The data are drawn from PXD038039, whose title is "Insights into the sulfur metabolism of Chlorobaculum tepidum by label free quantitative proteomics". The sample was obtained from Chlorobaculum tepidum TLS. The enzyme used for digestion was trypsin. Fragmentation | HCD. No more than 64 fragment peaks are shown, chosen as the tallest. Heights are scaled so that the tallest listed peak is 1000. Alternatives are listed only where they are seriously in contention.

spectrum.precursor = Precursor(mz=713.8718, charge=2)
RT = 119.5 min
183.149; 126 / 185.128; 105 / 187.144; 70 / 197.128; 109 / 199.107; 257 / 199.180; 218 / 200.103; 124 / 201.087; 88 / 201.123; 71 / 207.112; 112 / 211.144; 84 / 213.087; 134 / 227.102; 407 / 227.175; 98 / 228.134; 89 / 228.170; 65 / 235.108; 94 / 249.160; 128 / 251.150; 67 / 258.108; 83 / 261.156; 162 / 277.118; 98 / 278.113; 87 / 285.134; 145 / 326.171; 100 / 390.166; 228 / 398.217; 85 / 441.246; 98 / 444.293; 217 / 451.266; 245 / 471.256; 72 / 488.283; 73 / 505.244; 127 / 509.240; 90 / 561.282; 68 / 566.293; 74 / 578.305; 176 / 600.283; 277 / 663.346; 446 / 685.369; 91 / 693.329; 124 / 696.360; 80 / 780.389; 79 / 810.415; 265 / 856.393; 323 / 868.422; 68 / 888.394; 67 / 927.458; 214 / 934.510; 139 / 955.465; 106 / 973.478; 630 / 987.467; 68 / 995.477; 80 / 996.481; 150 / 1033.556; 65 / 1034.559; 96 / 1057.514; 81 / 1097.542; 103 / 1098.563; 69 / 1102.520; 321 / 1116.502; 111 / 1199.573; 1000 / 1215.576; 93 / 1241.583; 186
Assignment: KVPEYFPDYLR
Certainty: very high
Elemental formula: C69H99N15O18 | Theoretical neutral mass: 1425.7293 Da | Precursor mass error: -0.1 ppm | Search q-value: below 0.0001 | Protein match: Phenylalanine--tRNA ligase beta subunit (pheT, Q8KEF9) | Location: 493-503 | Neutral mass: 1425.729 Da | Residues the ladder does not order: K1-V2, Y9-R11
Peak annotations:
183.149; 126 [unknown] / 185.128; 105 [unknown] / 187.144; 70 [unknown] / 197.128; 109 [unknown] / 199.107; 257 [unknown] / 199.180; 218 [unknown] / 200.103; 124 [unknown] / 201.087; 88 [unknown] / 201.123; 71 [unknown] / 207.112; 112 [unknown] / 211.144; 84 [b2-NH3+] / 213.087; 134 [unknown] / 227.102; 407 [unknown] / 227.175; 98 [unknown] / 228.134; 89 [unknown] / 228.170; 65 [b2+] / 235.108; 94 [unknown] / 249.160; 128 [unknown] / 251.150; 67 [unknown] / 258.108; 83 [unknown] / 261.156; 162 [unknown] / 277.118; 98 [unknown] / 278.113; 87 [unknown] / 285.134; 145 [unknown] / 326.171; 100 [internal-VPE] / 390.166; 228 [internal-PEY] / 398.217; 85 [unknown] / 441.246; 98 [unknown] / 444.293; 217 [unknown] / 451.266; 245 [y3+] / 471.256; 72 [unknown] / 488.283; 73 [unknown] / 505.244; 127 [unknown] / 509.240; 90 [unknown] / 561.282; 68 [unknown] / 566.293; 74 [y4+] / 578.305; 176 [unknown] / 600.283; 277 [unknown] / 663.346; 446 [y5+] / 685.369; 91 [unknown] / 693.329; 124 [unknown] / 696.360; 80 [unknown] / 780.389; 79 [unknown] / 810.415; 265 [y6+] / 856.393; 323 [unknown] / 868.422; 68 [unknown] / 888.394; 67 [unknown] / 927.458; 214 [unknown] / 934.510; 139 [unknown] / 955.465; 106 [y7-H2O+] / 973.478; 630 [y7+] / 987.467; 68 [unknown] / 995.477; 80 [unknown] / 996.481; 150 [unknown] / 1033.556; 65 [unknown] / 1034.559; 96 [unknown] / 1057.514; 81 [unknown] / 1097.542; 103 [unknown] / 1098.563; 69 [unknown] / 1102.520; 321 [y8+] / 1116.502; 111 [unknown] / 1199.573; 1000 [y9+] / 1215.576; 93 [unknown] / 1241.583; 186 [unknown]